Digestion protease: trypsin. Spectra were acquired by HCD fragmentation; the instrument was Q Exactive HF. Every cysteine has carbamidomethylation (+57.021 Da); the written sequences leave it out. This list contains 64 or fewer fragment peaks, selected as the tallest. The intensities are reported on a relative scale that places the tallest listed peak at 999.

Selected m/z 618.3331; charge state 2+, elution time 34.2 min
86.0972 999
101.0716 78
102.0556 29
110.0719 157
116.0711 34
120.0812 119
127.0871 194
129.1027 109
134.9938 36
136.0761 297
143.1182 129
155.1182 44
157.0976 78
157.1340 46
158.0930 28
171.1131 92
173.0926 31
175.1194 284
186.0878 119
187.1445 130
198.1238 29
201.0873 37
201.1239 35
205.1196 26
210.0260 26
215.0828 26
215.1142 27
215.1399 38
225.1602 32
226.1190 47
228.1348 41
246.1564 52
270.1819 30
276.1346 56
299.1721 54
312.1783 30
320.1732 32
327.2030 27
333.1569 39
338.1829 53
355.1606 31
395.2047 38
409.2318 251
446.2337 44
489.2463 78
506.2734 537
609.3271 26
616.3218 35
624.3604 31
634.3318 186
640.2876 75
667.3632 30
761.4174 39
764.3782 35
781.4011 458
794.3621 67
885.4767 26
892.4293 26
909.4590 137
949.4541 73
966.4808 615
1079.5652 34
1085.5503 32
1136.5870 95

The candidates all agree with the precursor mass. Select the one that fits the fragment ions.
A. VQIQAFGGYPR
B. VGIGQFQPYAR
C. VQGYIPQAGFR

Choice B, VGIGQFQPYAR. The b and y ions that match come to 3 for A, 12 for B and 4 for C.

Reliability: 99%
Labelled peaks: 86.0972 -> imm. L/I | 101.0716 -> imm. Q | 120.0812 -> imm. F | 129.1027 -> a2 | 136.0761 -> imm. Y | 143.1182 -> int(GI-CO) | 157.0976 -> b2 | 158.0930 -> y1-NH3 | 171.1131 -> int(GI) | 175.1194 -> y1 | 186.0878 -> int(GQ) | 198.1238 -> int(QP-CO) | 226.1190 -> int(QP) | 228.1348 -> int(GIG) | 246.1564 -> y2 | 270.1819 -> b3 | 276.1346 -> int(QF) | 299.1721 -> int(IGQ) | 327.2030 -> b4 | 333.1569 -> int(GQF) | 489.2463 -> y4-NH3 | 506.2734 -> y4 | 609.3271 -> parent-H2O++ | 634.3318 -> y5 | 764.3782 -> y6-NH3 | 781.4011 -> y6 | 892.4293 -> y7-NH3 | 909.4590 -> y7 | 949.4541 -> y8-NH3 | 966.4808 -> y8 | 1079.5652 -> y9 | 1136.5870 -> y10